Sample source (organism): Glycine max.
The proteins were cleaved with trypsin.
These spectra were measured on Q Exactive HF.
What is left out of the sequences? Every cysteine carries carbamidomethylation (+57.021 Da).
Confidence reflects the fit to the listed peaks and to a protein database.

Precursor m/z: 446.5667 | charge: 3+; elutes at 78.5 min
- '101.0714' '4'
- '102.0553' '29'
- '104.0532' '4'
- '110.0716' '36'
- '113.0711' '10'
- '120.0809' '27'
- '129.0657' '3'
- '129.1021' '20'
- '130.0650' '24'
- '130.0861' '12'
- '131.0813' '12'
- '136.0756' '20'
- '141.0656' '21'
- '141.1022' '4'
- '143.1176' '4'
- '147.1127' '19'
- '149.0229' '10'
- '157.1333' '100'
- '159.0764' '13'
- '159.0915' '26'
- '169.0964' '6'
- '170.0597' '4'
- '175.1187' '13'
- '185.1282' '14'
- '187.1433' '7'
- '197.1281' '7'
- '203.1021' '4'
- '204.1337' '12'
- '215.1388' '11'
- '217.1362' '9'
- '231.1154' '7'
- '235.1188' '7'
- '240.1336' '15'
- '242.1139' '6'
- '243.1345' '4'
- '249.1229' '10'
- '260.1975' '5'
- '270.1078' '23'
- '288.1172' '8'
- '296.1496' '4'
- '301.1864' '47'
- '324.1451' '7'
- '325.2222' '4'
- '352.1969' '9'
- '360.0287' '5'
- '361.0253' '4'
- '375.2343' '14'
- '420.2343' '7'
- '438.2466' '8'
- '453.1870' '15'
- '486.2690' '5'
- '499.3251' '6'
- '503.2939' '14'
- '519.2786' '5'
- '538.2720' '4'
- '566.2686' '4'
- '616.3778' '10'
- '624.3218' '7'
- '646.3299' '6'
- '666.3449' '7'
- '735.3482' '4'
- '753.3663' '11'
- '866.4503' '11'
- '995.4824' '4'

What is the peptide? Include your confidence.
AIGTEIEWHPGK
Confidence: 0.99

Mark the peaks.
mz,ion
102.0553,Imm-E
110.0716,Imm-H
129.1021,y1-H2O
130.0861,y1-NH3
147.1127,y1
157.1333,a2
159.0915,Imm-W
185.1282,b2
204.1337,y2
270.1078,internal-GTE-H2O
288.1172,internal-GTE
301.1864,y3
420.2343,y4-H2O
438.2466,y4
453.1870,internal-EWH
566.2686,internal-IEWH
624.3218,y5
753.3663,y6
866.4503,y7

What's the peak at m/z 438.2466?
mz=438.2466; ion=y4; description=the last 4 residues (HPGK), charge 1+

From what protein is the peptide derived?
Nucleosome assembly protein (LOC100778198, I1MD00), residues 200 to 211 (shared; other genes: 1).

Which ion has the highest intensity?
For m/z 157.1333, the assignment is a2: the first 2 residues (AI), charge 1+, minus CO.